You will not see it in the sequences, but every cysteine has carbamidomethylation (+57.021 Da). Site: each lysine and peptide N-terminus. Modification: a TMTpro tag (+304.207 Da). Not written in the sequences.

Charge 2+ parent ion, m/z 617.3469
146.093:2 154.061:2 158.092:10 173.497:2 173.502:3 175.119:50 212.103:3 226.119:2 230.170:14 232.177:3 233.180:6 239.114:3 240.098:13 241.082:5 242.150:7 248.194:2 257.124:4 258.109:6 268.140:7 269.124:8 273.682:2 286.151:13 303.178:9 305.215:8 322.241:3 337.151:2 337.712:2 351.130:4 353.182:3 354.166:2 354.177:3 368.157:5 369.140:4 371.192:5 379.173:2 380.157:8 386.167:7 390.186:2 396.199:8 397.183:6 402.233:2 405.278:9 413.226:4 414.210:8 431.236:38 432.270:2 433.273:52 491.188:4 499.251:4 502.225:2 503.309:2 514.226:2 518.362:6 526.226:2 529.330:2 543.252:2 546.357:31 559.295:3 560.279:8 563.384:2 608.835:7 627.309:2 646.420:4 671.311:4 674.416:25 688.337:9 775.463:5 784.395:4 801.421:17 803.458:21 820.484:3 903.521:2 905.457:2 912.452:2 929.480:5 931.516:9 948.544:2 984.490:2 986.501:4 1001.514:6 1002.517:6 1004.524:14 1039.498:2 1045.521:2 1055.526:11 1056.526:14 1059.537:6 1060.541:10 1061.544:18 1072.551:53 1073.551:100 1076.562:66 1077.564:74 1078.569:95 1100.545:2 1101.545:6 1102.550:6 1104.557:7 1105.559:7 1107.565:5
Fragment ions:
m/z 175.119: y1
m/z 303.178: y2
m/z 431.236: y3
m/z 560.279: y4
m/z 688.337: y5
m/z 801.421: y6
m/z 433.273: b1
m/z 546.357: b2
m/z 674.416: b3
m/z 803.458: b4
m/z 931.516: b5
m/z 158.092: y1-NH3
m/z 286.151: y2-NH3
m/z 413.226: y3-H2O
m/z 414.210: y3-NH3
m/z 543.252: y4-NH3
m/z 671.311: y5-NH3
m/z 784.395: y6-NH3
m/z 529.330: b2-NH3
m/z 405.278: a1
m/z 518.362: a2
m/z 646.420: a3
m/z 775.463: a4
m/z 903.521: a5
m/z 608.835: prec-NH3(2+)
m/z 353.182: LQE-H2O internal
m/z 368.157: QEQ-H2O internal
m/z 371.192: LQE internal
m/z 386.167: QEQ internal
m/z 499.251: LQEQ internal
m/z 514.226: QEQQ internal
m/z 305.215: cleaved tag
Top hit: QLQEQQR (firm, 99%)
Chemical formula: C45[13C]7H89N15[15N]2O17
Error: -0.4 ppm
Intensity explained: 36%
Protein: ENAH, actin regulator (Enah, A0A8I6GMP8)

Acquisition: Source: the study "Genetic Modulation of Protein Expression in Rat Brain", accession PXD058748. The sample was prepared from Rattus norvegicus. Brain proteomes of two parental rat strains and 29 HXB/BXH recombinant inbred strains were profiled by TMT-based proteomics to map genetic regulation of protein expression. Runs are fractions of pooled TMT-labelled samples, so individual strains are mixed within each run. Experimental condition: material: whole brain. Protease for the digest: trypsin. Mass spectrometer Orbitrap Fusion, fragmentation HCD.